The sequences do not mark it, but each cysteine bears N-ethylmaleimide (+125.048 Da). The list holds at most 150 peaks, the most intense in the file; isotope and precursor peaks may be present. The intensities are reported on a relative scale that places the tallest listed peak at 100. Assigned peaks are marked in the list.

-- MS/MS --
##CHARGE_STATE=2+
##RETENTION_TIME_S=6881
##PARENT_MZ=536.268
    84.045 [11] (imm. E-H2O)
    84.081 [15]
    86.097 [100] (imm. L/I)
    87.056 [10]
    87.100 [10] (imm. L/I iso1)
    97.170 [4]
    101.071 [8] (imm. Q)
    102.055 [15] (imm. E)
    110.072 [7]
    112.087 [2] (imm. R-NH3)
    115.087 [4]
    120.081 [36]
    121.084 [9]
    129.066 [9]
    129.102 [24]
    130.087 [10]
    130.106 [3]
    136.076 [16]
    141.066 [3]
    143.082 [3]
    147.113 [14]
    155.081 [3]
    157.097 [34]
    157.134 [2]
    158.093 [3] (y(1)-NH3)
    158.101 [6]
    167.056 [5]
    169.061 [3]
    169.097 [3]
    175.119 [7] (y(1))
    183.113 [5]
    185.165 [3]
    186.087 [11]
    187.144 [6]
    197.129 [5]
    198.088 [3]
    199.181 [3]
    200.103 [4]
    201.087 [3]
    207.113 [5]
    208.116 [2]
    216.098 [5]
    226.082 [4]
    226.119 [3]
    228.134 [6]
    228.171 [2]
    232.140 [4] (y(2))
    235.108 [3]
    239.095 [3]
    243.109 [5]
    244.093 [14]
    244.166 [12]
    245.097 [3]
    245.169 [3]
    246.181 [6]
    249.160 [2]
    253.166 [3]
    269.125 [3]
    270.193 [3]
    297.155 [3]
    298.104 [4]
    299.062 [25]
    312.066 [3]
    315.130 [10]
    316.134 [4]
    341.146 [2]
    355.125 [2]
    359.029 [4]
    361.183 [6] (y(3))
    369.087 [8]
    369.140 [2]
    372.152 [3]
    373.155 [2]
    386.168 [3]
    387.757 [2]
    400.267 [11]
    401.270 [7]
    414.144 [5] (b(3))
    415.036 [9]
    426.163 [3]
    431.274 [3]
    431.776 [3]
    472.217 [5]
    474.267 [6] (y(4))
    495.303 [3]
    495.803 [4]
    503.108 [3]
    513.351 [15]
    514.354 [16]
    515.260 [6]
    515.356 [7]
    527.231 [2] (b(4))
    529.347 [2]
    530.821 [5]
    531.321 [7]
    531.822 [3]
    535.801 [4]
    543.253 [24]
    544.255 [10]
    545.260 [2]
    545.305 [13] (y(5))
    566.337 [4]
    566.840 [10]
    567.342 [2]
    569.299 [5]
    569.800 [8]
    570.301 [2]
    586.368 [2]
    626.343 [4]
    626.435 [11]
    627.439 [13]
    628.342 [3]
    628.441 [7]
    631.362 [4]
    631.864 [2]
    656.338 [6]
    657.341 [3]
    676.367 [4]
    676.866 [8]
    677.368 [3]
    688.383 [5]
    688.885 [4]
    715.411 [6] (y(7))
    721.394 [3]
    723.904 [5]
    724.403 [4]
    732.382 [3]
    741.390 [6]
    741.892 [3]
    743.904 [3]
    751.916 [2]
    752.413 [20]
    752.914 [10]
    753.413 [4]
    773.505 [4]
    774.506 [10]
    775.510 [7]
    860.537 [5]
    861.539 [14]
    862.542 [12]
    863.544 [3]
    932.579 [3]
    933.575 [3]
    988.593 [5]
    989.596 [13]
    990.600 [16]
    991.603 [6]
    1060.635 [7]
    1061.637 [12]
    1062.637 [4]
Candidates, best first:
  CQGLAIEGR 0.99
Modified residues: only the fixed ones; Elemental formula: C44H74N14O15S; Calculated monoisotopic mass: 1070.5179 Da; Backbone bonds with an ion: 7 of 8; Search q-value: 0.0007; Observed mass: 1070.521 Da; Residues the ladder does not order: C1-Q2

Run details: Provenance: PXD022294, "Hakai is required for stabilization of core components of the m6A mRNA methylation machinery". Biological source: Drosophila melanogaster. The study asks how the E3 ubiquitin ligase Hakai contributes to the m6A mRNA methyltransferase complex in Drosophila S2R+ cells. Proteome analyses compared Hakai-depleted cells with lacZ dsRNA control cells using SILAC forward and reverse label swaps, and label-free proteomes were acquired for control knockdowns. Recorded for this sample: strain: S2R+; material: cells; genotype: control knockdown (lacZ dsRNA). Proteolytic enzyme: trypsin. The mass spectrometer used was Q Exactive Plus, with HCD as the fragmentation method.